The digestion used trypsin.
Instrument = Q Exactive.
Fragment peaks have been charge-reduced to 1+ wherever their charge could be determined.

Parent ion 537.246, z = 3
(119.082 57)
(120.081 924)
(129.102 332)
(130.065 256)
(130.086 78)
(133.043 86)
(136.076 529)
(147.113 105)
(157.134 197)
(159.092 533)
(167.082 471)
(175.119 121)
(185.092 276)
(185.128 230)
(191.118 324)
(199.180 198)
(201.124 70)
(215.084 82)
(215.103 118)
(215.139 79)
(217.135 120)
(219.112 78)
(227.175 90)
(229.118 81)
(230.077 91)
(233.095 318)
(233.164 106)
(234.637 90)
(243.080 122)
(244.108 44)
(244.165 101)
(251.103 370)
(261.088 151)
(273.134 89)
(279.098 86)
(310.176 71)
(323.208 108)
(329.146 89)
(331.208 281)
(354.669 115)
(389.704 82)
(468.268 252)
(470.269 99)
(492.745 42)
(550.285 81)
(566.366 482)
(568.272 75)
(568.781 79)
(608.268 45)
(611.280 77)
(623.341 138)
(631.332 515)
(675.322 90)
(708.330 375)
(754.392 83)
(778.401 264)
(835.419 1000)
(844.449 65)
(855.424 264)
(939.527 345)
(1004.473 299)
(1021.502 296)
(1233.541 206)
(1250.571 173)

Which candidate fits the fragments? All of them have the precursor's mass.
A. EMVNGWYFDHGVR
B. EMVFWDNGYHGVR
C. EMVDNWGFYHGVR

C = EMVDNWGFYHGVR.

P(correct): 0.99
Interpreted peaks:
120.08 → immonium F
136.08 → immonium Y
159.09 → immonium W
175.12 → y_1
215.10 → internal VD
230.08 → internal DN
233.10 → a_2
234.64 → y_4²⁺
243.08 → b_2-H2O
244.11 → internal WG
261.09 → b_2
329.15 → internal VDN
331.21 → y_3
389.70 → y_6²⁺
468.27 → y_4
568.27 → y_9²⁺
631.33 → y_5
675.32 → y_11²⁺
778.40 → y_6
835.42 → y_7
1004.47 → y_8-NH3
1021.50 → y_8
1233.54 → y_10-NH3
1250.57 → y_10